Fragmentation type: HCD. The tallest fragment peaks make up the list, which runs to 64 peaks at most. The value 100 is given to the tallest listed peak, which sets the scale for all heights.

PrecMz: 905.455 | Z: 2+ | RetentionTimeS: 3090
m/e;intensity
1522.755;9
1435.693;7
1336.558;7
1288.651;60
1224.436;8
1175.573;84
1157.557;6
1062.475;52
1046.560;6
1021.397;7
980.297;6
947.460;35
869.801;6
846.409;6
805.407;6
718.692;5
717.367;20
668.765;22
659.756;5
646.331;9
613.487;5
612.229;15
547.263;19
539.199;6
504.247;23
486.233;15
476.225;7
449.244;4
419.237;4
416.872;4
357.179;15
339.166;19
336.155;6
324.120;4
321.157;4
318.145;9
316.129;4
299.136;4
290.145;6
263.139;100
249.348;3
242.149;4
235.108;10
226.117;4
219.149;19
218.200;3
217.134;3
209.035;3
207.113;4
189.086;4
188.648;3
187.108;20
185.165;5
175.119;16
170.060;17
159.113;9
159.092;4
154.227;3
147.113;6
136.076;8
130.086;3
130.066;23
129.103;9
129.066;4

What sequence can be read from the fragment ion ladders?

Neutral mass 1808.895 Da (precursor m/z 905.455, 2+).

y series from the C-terminal end, starting value H2O + H+ (19.018):
y1 175.119: +156.101 = R
y2 290.145: +115.026 = D
y3 476.225: +186.080 = W
y4 547.263: +71.038 = A
y5 646.331: +99.068 = V
y6 717.367: +71.036 = A
y7 846.409: +129.042 = E
y8 947.460: +101.051 = T
y9 1062.475: +115.015 = D
y10 1175.573: +113.098 = L/I
y11 1288.651: +113.078 = L/I
y13 1522.755: +234.104 = tentatively A + Y, or F + S, or H + P, order unknown
Step from the last y ion to MH+: 287.15 = tentatively M + R, order unknown

Result: [287.15 Da][234.104 Da]LLDTEAVAWDR, incomplete where a mass is shown. Any L could be I.

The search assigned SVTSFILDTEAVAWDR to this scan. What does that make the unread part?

SVT accounts for the 287.15 gap (calc. 287.148).
SF accounts for the 234.104 gap (calc. 234.100).
The peptide's calculated mass is 1808.894 Da.

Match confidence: almost certain
Interpreted peaks:
Imm-W	159.092
a2+	159.113
y1+	175.119
b2+	187.108
TS internal	189.086
SF-CO internal	207.113
SF internal	235.108
AVA internal	242.149
y2+	290.145
TSF-H2O internal	318.145
TSF internal	336.155
b4-H2O+	357.179
y3+	476.225
b5-H2O+	504.247
y4+	547.263
y5+	646.331
y6+	717.367
y7+	846.409
y8+	947.460
y9+	1062.475
y10-H2O+	1157.557
y10+	1175.573
y11+	1288.651
y13+	1522.755